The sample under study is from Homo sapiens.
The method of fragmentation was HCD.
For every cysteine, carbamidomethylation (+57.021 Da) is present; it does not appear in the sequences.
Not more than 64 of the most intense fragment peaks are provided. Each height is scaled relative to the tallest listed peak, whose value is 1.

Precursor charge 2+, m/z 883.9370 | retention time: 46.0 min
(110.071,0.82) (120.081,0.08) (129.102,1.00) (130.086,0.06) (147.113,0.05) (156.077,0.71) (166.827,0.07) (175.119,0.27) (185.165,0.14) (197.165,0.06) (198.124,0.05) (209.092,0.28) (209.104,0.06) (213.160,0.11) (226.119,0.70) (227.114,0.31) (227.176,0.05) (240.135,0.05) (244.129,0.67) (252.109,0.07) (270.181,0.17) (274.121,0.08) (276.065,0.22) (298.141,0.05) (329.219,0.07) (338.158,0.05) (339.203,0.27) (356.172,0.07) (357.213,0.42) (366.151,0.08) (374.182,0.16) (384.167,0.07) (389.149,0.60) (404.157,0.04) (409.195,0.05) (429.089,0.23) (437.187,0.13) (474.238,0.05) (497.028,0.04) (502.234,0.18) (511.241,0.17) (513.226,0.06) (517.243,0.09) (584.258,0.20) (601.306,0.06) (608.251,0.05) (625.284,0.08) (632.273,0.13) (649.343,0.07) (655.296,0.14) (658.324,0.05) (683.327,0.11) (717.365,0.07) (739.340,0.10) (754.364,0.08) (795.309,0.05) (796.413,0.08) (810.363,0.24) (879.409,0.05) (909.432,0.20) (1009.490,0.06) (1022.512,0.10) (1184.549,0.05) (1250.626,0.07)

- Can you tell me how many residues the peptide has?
  15 residues.

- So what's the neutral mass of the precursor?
  1765.859 Da. Working: subtract the proton mass 1.00728 from the m/z, then multiply by 2.

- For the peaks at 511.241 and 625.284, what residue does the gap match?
  The residue mass of asparagine (N) is 114.043, which matches the gap of 114.043.

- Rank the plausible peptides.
  * DKICDLLVANNHFAH: 99%

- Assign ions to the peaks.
  Imm-H	110.071
Imm-F	120.081
y1	156.077
int LV-CO	185.165
y2-H2O	209.104
int LV	213.160
b2-H2O	226.119
y2	227.114
int LL	227.176
b2	244.129
int NH	252.109
int IC	274.121
int CD	276.065
a3	329.219
b3-H2O	339.203
y3-H2O	356.172
b3	357.213
int NNH	366.151
y3	374.182
int ICD	389.149
int ANNH	437.187
int ICDL	502.234
y4	511.241
b4	517.243
y5-NH3	608.251
y5	625.284
b5	632.273
y7	810.363
y8	909.432
y9	1022.512
y11	1250.626